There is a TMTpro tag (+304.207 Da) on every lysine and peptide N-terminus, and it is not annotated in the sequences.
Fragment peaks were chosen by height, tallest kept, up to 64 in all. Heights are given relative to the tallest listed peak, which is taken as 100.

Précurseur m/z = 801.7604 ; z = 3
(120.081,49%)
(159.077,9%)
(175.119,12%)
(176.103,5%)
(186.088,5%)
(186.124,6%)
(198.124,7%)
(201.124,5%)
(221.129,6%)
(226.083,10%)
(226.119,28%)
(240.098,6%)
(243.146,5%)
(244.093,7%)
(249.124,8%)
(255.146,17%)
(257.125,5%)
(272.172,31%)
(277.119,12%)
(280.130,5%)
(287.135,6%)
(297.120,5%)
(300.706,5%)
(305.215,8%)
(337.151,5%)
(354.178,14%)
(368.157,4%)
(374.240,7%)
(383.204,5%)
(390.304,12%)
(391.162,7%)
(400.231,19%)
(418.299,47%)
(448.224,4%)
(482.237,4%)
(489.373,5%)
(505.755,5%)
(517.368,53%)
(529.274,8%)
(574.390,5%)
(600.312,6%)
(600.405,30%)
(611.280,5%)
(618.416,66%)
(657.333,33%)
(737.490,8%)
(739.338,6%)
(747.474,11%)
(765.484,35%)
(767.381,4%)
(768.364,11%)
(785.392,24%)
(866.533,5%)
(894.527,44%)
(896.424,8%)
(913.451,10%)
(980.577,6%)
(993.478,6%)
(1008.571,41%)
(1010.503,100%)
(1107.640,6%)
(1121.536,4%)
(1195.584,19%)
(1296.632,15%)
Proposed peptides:
#1 LVTFENVTGQPQQGAEQPR: 99%
Calculated mass: 2402.2515 Da
Error: +3.3 ppm
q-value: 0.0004
From protein: Protein transport protein Sec31A (Sec31a, Q9Z2Q1)
Residues: 404-422
Taxon: Rattus norvegicus
Precursor neutral mass: 2402.259 Da
Peak identities: imm F (120.081), int. TG (159.077), y1 (175.119), int. GQ (186.088), int. QP-28 (198.124), int. VT (201.124), int. TF-28 (221.129), int. EN-18 (226.083), int. QP (226.119), int. EN (244.093), int. TF (249.124), y2-17 (255.146), int. QQ (257.125), y2 (272.172), int. FE (277.119), int. TGQ (287.135), intact tag (305.215), int. QPQ (354.178), y3-17 (383.204), a1 (390.304), int. FEN (391.162), y3 (400.231), b1 (418.299), y8-18(2+) (448.224), int. QPQQ (482.237), a2 (489.373), y9(2+) (505.755), b2 (517.368), y4 (529.274), y5 (600.312), b3-18 (600.405), int. PQQGAE (611.280), b3 (618.416), y6 (657.333), a4 (737.490), b4-18 (747.474), b4 (765.484), y7-18 (767.381), y7-17 (768.364), y7 (785.392), a5 (866.533), b5 (894.527), y8-17 (896.424), y8 (913.451), a6 (980.577), b6 (1008.571), y9 (1010.503), b7 (1107.640), y10-17 (1121.536), y11 (1195.584), y12 (1296.632)

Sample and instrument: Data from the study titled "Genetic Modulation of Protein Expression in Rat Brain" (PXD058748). The specimen is from Rattus norvegicus. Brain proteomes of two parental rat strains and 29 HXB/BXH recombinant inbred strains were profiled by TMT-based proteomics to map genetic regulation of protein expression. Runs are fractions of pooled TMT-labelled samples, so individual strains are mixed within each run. Sample details: material: whole brain. The peptides result from digestion with trypsin. Spectra were acquired by HCD fragmentation; the instrument was Orbitrap Fusion.